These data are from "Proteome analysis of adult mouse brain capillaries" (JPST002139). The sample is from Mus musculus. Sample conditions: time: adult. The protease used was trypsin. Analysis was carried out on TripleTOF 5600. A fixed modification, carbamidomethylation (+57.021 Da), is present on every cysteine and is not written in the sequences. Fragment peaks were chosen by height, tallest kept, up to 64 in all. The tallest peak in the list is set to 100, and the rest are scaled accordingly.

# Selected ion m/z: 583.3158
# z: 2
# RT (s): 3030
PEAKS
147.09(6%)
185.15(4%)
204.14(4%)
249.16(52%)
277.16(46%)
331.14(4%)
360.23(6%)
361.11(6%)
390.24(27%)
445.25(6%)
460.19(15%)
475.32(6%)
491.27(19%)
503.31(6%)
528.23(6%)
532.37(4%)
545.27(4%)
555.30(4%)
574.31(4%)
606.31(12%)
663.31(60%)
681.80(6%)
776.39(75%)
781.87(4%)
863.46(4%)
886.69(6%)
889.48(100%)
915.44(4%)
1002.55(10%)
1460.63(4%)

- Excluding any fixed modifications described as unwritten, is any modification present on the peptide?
  No modification to report.

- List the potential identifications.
  * YIIIGDMGVGK (0.99)

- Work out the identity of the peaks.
  249.16: a2 | 277.16: b2 | 360.23: y4 | 390.24: b3 | 445.25: y9++ | 475.32: a4 | 491.27: y5 | 503.31: b4 | 574.31: parent-H2O++ | 663.31: y7 | 776.39: y8 | 889.48: y9 | 1002.55: y10

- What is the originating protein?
  Ras-related protein Rab-14 (Rab14, Q91V41), residues 14 to 24.

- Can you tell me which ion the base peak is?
  At m/z 889.48: y9, corresponding to the last 9 residues (IIGDMGVGK), charge 1+.

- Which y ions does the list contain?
  y4, y5, y7, y8, y9 and y10.

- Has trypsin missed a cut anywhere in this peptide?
  No missed sites.